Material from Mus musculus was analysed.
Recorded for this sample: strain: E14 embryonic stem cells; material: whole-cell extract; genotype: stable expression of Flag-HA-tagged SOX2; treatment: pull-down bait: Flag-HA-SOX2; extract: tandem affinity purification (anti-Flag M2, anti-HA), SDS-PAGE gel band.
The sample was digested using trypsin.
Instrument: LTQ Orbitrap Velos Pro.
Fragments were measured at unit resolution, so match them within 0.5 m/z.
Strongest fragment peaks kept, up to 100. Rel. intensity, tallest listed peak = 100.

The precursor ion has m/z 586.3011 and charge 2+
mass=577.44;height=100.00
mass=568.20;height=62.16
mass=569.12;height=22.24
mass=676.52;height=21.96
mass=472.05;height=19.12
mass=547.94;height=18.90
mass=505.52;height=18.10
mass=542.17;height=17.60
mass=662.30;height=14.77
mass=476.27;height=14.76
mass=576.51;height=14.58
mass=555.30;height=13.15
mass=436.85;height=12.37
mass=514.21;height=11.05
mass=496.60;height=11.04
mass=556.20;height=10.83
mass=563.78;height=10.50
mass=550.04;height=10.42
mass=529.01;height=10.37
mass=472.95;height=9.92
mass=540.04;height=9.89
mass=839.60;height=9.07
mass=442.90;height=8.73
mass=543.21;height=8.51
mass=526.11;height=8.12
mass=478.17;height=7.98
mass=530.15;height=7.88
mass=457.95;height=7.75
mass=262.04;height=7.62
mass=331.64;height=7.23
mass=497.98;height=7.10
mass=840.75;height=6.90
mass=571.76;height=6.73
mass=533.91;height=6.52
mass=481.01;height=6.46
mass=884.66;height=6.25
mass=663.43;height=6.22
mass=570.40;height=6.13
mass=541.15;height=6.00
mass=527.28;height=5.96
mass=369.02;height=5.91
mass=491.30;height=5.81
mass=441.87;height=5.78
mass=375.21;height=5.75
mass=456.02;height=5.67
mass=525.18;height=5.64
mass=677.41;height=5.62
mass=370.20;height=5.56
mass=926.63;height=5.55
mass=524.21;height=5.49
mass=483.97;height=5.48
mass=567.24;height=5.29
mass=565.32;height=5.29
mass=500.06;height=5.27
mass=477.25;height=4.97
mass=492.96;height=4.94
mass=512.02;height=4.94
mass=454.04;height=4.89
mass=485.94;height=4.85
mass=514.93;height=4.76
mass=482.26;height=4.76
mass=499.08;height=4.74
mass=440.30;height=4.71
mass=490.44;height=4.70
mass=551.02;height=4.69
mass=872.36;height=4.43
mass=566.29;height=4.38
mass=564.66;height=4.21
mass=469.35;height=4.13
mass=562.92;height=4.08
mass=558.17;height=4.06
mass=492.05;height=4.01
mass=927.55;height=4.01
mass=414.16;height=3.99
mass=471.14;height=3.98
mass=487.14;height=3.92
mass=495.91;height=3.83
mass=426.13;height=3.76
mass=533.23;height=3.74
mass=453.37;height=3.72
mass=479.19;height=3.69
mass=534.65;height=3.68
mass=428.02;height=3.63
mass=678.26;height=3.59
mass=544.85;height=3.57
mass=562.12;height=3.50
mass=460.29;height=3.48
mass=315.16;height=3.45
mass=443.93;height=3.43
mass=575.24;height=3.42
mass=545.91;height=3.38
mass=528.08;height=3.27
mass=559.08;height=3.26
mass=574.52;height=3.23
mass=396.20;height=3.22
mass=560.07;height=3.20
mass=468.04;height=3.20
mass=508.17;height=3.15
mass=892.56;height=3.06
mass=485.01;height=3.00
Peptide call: SGTSYSLTISR
Probability: 99%
Could also be: nothing close
Modifications: none
Elemental formula: C49H82N14O19
Calculated monoisotopic mass: 1170.5881 Da
Mass error: -0.4 ppm
Backbone bonds with an ion: 4 of 10
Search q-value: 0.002
Cleavage: one end was not made by the enzyme
Residues whose order the peaks leave open: S1-T3, S6-L7, T8-R11
What each peak is: [(476.27, "y4"), (676.52, "y6"), (839.60, "y7"), (926.63, "y8"), (315.16, "b4-H2O"), (565.32, "b6-H2O"), (892.56, "b9-H2O"), (555.30, "a6"), (577.44, "precursor-H2O^2"), (477.25, "y4 iso1"), (677.41, "y6 iso1"), (927.55, "y8 iso1")]